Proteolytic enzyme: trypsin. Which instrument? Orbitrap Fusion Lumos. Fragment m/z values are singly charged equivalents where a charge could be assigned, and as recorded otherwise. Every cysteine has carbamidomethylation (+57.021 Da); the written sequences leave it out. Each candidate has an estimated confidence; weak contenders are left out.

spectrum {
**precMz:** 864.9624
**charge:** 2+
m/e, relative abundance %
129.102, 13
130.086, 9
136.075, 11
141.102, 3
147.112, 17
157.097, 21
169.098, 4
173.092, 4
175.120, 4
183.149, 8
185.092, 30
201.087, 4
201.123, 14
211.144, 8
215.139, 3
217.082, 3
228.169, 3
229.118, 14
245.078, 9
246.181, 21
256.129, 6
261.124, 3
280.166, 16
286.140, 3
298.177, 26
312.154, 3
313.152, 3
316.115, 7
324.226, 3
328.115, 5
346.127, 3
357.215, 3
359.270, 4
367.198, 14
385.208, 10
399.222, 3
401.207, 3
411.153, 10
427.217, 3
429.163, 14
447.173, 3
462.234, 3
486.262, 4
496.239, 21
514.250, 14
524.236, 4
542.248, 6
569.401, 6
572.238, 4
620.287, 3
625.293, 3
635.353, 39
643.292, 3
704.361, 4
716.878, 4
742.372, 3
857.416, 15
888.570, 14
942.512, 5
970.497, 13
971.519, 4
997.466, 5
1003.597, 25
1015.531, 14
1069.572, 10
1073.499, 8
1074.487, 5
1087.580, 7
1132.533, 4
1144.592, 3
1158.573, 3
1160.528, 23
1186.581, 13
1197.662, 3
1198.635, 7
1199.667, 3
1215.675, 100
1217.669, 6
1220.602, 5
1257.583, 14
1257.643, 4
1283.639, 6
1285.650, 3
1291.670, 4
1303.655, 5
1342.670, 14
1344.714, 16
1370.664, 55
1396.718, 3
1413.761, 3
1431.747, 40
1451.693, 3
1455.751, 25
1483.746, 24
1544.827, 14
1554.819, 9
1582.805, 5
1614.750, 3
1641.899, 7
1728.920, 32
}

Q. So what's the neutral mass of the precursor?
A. From (m/z − 1.00728) × 2 we get 1727.910 Da.

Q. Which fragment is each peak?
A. y1-18 = 129.102 | y1-17 = 130.086 | imm(Y) = 136.075 | y1 = 147.112 | a2 = 157.097 | internal PL-28 = 183.149 | b2 = 185.092 | internal LS = 201.123 | internal PL = 211.144 | internal SE = 217.082 | y2-18 = 228.169 | y2 = 246.181 | internal YP = 261.124 | b3-18 = 280.166 | b3 = 298.177 | internal PLI = 324.226 | internal PDD = 328.115 | a4 = 357.215 | y3 = 359.270 | b4-18 = 367.198 | b4 = 385.208 | internal PLSE = 427.217 | internal SEPD = 429.163 | b5-18 = 496.239 | b5 = 514.250 | y5 = 569.401 | b11-18^2 = 620.287 | b13^2 = 742.372 | y7 = 888.570 | b9 = 997.466 | y8 = 1003.597 | a10 = 1132.533 | b10 = 1160.528 | y10-18 = 1197.662 | y10-17 = 1198.635 | y10 = 1215.675 | b11 = 1257.583 | a12 = 1342.670 | y11 = 1344.714 | b12 = 1370.664 | y12-18 = 1413.761 | y12 = 1431.747 | a13 = 1455.751 | b13 = 1483.746 | y13 = 1544.827 | a14 = 1554.819 | b14 = 1582.805 | y14 = 1641.899 | precursor = 1728.920

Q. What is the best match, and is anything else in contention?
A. SPLSEPDDRYPLIVK
Probability: 0.99

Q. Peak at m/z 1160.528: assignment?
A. You are looking at b10 at m/z 1160.528, which corresponds to the first 10 residues (SPLSEPDDRY), charge 1+.

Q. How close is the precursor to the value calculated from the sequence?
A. The calculated m/z equals 864.9620; accordingly, the error equals +0.5 ppm.

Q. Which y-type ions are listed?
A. y1, y2, y3, y5, y7, y8, y10, y11, y12, y13 and y14.